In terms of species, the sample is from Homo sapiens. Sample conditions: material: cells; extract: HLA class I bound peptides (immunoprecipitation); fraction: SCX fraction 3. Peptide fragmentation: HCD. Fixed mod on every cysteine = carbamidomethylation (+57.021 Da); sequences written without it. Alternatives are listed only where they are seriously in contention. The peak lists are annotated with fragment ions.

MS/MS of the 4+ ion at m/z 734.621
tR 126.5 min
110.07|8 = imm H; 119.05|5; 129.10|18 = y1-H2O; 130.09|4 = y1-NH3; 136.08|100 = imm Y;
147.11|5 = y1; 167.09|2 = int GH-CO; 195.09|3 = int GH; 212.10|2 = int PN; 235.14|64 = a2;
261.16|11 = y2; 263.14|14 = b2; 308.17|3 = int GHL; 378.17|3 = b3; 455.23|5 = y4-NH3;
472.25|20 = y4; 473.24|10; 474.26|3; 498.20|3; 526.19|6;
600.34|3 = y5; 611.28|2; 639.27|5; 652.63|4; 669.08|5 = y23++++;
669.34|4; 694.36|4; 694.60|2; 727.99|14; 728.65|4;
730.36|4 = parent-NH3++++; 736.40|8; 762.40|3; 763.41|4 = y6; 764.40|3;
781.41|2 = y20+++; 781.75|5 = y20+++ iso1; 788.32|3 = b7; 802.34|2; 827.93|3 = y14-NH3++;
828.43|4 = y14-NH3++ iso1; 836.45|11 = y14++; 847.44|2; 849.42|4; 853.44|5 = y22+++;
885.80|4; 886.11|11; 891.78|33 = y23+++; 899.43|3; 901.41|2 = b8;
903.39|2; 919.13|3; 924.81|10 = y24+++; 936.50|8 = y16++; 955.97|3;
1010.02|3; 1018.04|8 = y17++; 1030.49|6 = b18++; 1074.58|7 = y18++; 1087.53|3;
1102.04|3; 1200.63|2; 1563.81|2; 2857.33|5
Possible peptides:
  YVDSEGHLYTVPIREQGN[+0.9840]IYKPNNK (prob. 0.55)
  YVDSEGHLYTVPIREQ[+0.9840]GNIYKPNNK (prob. 0.45)
Protein: Caveolin-1 (CAV1, Q03135)
Protein positions: 6-30
Species: Homo sapiens